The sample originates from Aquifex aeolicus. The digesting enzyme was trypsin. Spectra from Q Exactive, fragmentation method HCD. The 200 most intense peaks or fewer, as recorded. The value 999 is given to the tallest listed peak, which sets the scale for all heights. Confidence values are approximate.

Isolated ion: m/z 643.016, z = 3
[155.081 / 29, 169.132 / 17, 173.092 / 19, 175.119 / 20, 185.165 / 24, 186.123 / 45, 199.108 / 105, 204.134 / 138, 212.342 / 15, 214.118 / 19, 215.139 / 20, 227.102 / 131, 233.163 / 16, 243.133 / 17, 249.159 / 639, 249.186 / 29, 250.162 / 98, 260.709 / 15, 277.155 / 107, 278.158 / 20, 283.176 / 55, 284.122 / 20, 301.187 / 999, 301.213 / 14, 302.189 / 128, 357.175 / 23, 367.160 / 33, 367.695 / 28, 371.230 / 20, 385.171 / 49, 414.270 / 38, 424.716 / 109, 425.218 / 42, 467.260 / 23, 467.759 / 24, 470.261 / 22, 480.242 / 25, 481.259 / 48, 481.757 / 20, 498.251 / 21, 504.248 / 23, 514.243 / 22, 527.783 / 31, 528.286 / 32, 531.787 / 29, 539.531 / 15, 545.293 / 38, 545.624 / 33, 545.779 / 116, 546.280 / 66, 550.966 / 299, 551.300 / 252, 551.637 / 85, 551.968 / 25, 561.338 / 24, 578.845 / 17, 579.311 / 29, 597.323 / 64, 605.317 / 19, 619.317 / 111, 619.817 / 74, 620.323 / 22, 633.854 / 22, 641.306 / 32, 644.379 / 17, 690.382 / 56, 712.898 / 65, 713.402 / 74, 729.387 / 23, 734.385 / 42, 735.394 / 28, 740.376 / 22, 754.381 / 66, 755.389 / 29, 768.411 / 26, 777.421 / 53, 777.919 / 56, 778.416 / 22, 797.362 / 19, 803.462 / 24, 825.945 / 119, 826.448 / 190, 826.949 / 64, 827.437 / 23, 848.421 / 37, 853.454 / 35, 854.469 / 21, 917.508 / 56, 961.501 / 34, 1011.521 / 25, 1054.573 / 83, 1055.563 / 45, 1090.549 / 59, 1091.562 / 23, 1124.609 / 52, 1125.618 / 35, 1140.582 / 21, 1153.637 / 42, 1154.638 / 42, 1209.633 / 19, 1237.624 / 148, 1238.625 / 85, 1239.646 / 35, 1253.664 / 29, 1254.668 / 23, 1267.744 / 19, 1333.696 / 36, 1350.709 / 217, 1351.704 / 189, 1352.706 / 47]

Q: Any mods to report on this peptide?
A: No modifications to list.

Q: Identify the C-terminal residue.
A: Lysine, written K.

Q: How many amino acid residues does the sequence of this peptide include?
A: A total of 17 residues.

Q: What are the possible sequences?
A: YIPEGTIVHNIEFIPGK
Conf.: firm, 99%

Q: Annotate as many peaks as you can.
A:
- 155.08: PG internal
- 186.12: y(2)-H2O
- 199.11: PE-CO internal
- 204.13: y(2)
- 215.14: TI internal
- 227.10: PE internal
- 243.13: IE internal
- 249.16: a(2)
- 250.16: a(2) iso1
- 277.16: b(2)
- 278.16: b(2) iso1
- 283.18: y(3)-H2O
- 284.12: PEG internal
- 301.19: y(3)
- 302.19: y(3) iso1
- 357.18: NIE internal
- 371.23: GTIV internal
- 385.17: PEGT internal
- 414.27: y(4)
- 504.25: NIEF internal
- 527.78: y(9)++
- 528.29: y(9)++ iso1
- 550.97: y(15)+++
- 551.30: y(15)+++ iso1
- 551.64: y(15)+++ iso2
- 551.97: y(15)+++ iso3
- 561.34: y(5)
- 597.32: PEGTIV internal
- 690.38: y(6)
- 712.90: y(13)++
- 713.40: y(13)++ iso1
- 768.41: y(14)-H2O++
- 777.42: y(14)++
- 777.92: y(14)++ iso1
- 778.42: y(14)++ iso2
- 803.46: y(7)
- 825.95: y(15)++
- 826.45: y(15)++ iso1
- 826.95: y(15)++ iso2
- 853.45: b(15)-H2O++
- 917.51: y(8)
- 1054.57: y(9)
- 1153.64: y(10)
- 1154.64: y(10) iso1